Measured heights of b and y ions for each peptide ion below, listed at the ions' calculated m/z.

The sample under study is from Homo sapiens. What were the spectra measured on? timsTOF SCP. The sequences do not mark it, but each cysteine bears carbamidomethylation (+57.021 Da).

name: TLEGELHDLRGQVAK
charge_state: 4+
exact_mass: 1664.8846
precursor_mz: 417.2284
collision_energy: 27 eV
masses: [386.245, 401.203, 443.759, 445.277, 502.298, 512.288, 530.246, 568.830, 633.352, 658.399, 661.862, 726.384, 771.484, 886.510, 1008.500, 1023.569]
heights: [100, 65, 76, 63, 68, 79, 93, 88, 80, 62, 57, 77, 43, 44, 42, 40]
ion: ["y7++", "b4+", "y8++", "y4+", "y5+", "y9++", "b5+", "y10++", "y11++", "y6+", "y12++", "y13++", "y7+", "y8+", "b9+", "y9+"]

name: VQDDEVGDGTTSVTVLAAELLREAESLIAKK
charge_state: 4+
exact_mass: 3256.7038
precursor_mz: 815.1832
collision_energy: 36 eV
masses: [228.134, 458.188, 587.231, 685.922, 686.299, 743.321, 785.962, 788.488, 821.480, 878.022, 927.557, 978.080, 1016.417, 1027.615, 1117.464, 1121.654, 1204.496]
heights: [47, 53, 73, 67, 100, 46, 58, 15, 81, 47, 38, 30, 32, 53, 49, 40, 12]
ion: ["b2+", "b4+", "b5+", "y12++", "b6+", "b7+", "y14++", "y7+", "y15++", "y16++", "y17++", "y18++", "b10+", "y19++", "b11+", "y21++", "b12+"]

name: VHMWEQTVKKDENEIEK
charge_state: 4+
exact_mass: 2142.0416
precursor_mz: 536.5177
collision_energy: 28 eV
masses: [237.135, 276.155, 389.239, 518.282, 554.254, 566.796, 616.330, 632.325, 666.854, 683.297, 730.883, 761.368, 795.404, 876.395, 888.444, 1132.584]
heights: [46, 59, 75, 40, 35, 100, 53, 42, 81, 36, 84, 35, 56, 36, 83, 38]
ion: ["b2+", "y2+", "y3+", "y4+", "b4+", "y9++", "y10++", "y5+", "y11++", "b5+", "y12++", "y6+", "y13++", "y7+", "y14++", "y9+"]

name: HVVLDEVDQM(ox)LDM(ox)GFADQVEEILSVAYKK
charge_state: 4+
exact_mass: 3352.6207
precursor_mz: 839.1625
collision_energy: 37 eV
masses: [396.716, 449.287, 454.230, 509.308, 518.259, 564.314, 591.777, 608.377, 693.357, 695.409, 705.832, 779.350, 792.425, 808.493, 870.464, 898.975, 907.452, 972.493, 1030.006, 1160.066, 1179.662]
heights: [55, 15, 55, 37, 57, 27, 57, 63, 49, 24, 44, 39, 56, 54, 31, 66, 27, 47, 100, 54, 12]
ion: ["b7++", "b4+", "b8++", "y4+", "b9++", "b5+", "b10++", "y5+", "b6+", "y6+", "b12++", "b13++", "b7+", "y7+", "y15++", "y16++", "b8+", "y17++", "y18++", "y20++", "y10+"]

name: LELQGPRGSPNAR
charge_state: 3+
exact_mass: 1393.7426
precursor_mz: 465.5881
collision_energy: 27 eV
masses: [243.134, 246.156, 379.207, 427.733, 456.244, 457.252, 520.273, 541.298, 576.815, 601.305, 638.351, 641.337]
heights: [24, 21, 13, 26, 59, 21, 60, 24, 100, 34, 26, 81]
ion: ["b2+", "y2+", "y7++", "y8++", "y9++", "y4+", "y10++", "b5+", "y11++", "y6+", "b6+", "y12++"]

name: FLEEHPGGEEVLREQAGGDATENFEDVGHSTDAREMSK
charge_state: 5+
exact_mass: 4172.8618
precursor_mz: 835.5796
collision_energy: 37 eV
masses: [261.160, 365.185, 656.304, 659.314, 721.366, 781.349, 836.393, 854.883, 911.905, 976.426, 1062.469, 1125.485]
heights: [56, 58, 19, 80, 40, 83, 100, 57, 38, 32, 56, 6]
ion: ["b2+", "y3+", "b5+", "y12++", "y6+", "y14++", "y7+", "y15++", "y16++", "y17++", "y19++", "b10+"]

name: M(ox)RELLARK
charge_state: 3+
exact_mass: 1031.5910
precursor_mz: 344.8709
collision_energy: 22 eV
masses: [244.171, 374.251, 433.186, 443.285, 487.335, 546.270, 600.419]
heights: [80, 45, 22, 100, 94, 98, 48]
ion: ["y4++", "y3+", "b3+", "y7++", "y4+", "b4+", "y5+"]

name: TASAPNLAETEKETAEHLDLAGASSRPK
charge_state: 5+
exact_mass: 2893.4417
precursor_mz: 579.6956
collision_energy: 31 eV
masses: [260.124, 331.161, 351.698, 400.267, 428.214, 443.759, 487.299, 542.257, 574.331, 626.344, 645.368, 702.389, 726.378, 773.426, 776.908, 841.429, 855.421, 886.510, 1001.537, 1085.043, 1114.621, 1251.680]
heights: [43, 93, 61, 56, 61, 56, 43, 61, 42, 95, 80, 86, 45, 48, 100, 52, 26, 93, 34, 31, 46, 50]
ion: ["b3+", "b4+", "y7++", "y3+", "b5+", "y9++", "y4+", "b6+", "y5+", "y12++", "y6+", "y7+", "b8+", "y8+", "y15++", "y16++", "b9+", "y9+", "y10+", "y20++", "y11+", "y12+"]

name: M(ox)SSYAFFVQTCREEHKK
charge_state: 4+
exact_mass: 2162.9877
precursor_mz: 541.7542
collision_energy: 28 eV
masses: [275.208, 322.107, 412.267, 485.170, 493.745, 541.309, 544.269, 556.207, 608.299, 657.833, 703.276, 731.367, 804.901, 826.453, 850.344, 1087.531]
heights: [13, 11, 17, 31, 28, 30, 25, 25, 61, 53, 34, 100, 21, 8, 16, 18]
ion: ["y2+", "b3+", "y3+", "b4+", "y7++", "y4+", "y8++", "b5+", "y9++", "y10++", "b6+", "y11++", "y12++", "y6+", "b7+", "y8+"]

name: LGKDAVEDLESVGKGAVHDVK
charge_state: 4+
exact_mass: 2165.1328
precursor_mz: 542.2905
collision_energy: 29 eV
masses: [246.181, 299.208, 414.235, 427.248, 455.759, 471.251, 485.272, 498.267, 505.293, 548.809, 584.340, 597.336, 613.330, 657.333, 669.872, 713.383, 725.394, 785.410, 791.907, 828.410, 853.489, 876.960, 910.510, 941.494, 1010.521, 1070.536, 1096.611]
heights: [80, 41, 40, 43, 88, 35, 37, 76, 41, 100, 96, 66, 68, 41, 56, 29, 36, 42, 92, 41, 48, 64, 5, 54, 32, 19, 27]
ion: ["y2+", "b3+", "b4+", "y8++", "y9++", "b9++", "b5+", "y4+", "y10++", "y11++", "b6+", "y5+", "y12++", "b13++", "y13++", "b7+", "y7+", "b16++", "y15++", "b8+", "y8+", "y17++", "y9+", "b9+", "b20++", "b10+", "y11+"]

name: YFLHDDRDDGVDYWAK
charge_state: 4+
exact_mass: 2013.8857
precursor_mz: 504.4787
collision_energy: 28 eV
masses: [284.150, 311.139, 404.229, 567.293, 589.249, 617.760, 670.299, 676.309, 682.320, 724.807, 727.813, 796.342, 806.339, 852.884]
heights: [51, 12, 38, 38, 66, 43, 58, 61, 28, 67, 100, 73, 56, 52]
ion: ["y4++", "b2+", "y3+", "y4+", "b9++", "b10++", "y11++", "b5+", "y5+", "b12++", "y12++", "y13++", "b13++", "y14++"]